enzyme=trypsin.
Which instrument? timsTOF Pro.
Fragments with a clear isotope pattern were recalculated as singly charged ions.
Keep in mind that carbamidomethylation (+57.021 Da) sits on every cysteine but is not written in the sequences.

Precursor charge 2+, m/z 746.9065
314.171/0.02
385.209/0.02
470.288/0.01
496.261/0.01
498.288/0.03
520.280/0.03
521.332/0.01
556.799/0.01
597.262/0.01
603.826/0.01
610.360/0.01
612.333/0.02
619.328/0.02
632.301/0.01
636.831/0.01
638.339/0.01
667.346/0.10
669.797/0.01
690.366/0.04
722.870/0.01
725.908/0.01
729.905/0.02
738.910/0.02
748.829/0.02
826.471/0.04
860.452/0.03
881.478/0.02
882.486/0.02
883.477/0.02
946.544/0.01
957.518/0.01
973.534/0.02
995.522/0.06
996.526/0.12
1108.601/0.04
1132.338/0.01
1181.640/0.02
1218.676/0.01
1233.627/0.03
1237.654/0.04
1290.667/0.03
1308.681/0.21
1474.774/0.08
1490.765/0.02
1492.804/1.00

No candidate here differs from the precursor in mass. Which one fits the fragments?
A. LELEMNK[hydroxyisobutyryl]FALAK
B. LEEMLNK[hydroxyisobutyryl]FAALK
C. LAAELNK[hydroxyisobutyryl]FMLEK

Pick C, LAAELNK[hydroxyisobutyryl]FMLEK.

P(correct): 90%
Interpreted peaks:
520.280 → y4
667.346 → y5 +F
881.478 → y6 +K[hydroxyisobutyryl]
995.522 → y7 +N
1108.601 → y8 +L
1237.654 → y9 +E
619.328 → y9++
1308.681 → y10 +A
690.366 → y11++ +A
385.209 → b4
498.288 → b5 +L
612.333 → b6 +N
826.471 → b7 +K[hydroxyisobutyryl]
973.534 → b8 +F
1290.667 → y10-H2O
1492.804 → p
314.171 → int(AEL)
882.486 → y6 M+1